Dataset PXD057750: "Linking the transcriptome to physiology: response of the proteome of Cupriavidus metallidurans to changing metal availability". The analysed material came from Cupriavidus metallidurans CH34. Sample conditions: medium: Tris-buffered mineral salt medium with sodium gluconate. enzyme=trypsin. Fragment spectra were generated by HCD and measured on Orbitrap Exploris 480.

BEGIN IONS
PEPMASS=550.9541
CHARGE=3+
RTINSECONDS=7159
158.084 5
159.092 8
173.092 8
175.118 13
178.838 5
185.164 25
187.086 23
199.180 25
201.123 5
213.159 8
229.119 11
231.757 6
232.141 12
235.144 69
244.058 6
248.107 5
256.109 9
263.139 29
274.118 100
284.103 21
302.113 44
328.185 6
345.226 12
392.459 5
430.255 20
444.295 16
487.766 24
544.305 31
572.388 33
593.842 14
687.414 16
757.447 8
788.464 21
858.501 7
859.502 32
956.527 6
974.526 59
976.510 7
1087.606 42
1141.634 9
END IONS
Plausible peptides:
1. DWYVIDATDKVLGR, 99%
Modifications: none; Share of listed intensity explained: 85%; Backbone bonds with an ion: 12 of 13; Protein match: Large ribosomal subunit protein uL13 (rplM, Q1LRD0); Species: Cupriavidus metallidurans; Neutral mass: 1649.840 Da; Order not shown by the fragments: D1-W2
Fragment matches:
m/z 175.118: y1
m/z 232.141: y2
m/z 345.226: y3
m/z 444.295: y4
m/z 572.388: y5
m/z 687.414: y6
m/z 788.464: y7
m/z 859.502: y8
m/z 430.255: y8 2+
m/z 974.526: y9
m/z 487.766: y9 2+
m/z 1087.606: y10
m/z 544.305: y10 2+
m/z 593.842: y11 2+
m/z 302.113: b2
m/z 956.527: y9-H2O
m/z 284.103: b2-H2O
m/z 274.118: a2
m/z 173.092: internal AT
m/z 185.164: internal VI-CO
m/z 201.123: internal ID-CO
m/z 213.159: internal VI
m/z 229.119: internal ID
m/z 235.144: internal YV-CO
m/z 263.139: internal YV
m/z 328.185: internal VID
m/z 159.092: imm(W)